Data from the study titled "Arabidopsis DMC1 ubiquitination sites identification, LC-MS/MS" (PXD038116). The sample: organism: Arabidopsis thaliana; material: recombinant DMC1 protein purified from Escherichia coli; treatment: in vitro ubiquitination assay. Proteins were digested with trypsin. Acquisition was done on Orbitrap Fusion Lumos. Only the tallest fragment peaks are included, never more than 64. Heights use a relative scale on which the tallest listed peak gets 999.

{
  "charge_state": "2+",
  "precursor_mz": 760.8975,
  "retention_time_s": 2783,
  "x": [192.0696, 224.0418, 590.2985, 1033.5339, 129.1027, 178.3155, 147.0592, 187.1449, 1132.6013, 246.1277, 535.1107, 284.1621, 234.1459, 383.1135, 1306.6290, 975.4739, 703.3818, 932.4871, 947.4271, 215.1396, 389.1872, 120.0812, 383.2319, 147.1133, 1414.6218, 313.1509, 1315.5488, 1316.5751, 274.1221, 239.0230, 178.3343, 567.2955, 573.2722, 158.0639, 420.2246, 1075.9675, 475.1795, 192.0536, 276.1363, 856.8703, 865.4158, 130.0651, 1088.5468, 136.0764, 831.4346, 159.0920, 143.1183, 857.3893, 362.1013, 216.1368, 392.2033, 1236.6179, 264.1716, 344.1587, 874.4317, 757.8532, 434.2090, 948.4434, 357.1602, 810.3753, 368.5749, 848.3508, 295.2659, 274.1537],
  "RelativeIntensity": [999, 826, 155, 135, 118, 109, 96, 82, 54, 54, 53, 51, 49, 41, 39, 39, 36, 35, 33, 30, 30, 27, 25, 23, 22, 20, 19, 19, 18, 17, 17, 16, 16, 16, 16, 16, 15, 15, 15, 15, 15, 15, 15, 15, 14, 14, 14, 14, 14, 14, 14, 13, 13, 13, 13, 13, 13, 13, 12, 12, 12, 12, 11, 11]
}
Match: TLC(+71.04)VTTQLPTNMK
P(correct): 99%
Other candidates: none found
PTMs: propionamide on C3 | Precursor mass error: +4.3 ppm | Explained intensity: 20% | Bonds covered: 9 of 12 | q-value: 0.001 | Precursor neutral mass: 1519.780 Da | Order not shown by the fragments: T1-L2, P9-T10, N11-M12
Annotation: y1-18 = 129.10; y1 = 147.11; a2 = 187.14; b2 = 215.14; b3 = 389.19; y3 = 392.20; y5-17 = 573.27; y5 = 590.30; y6 = 703.38; y7 = 831.43; y8 = 932.49; y9 = 1033.53; y10 = 1132.60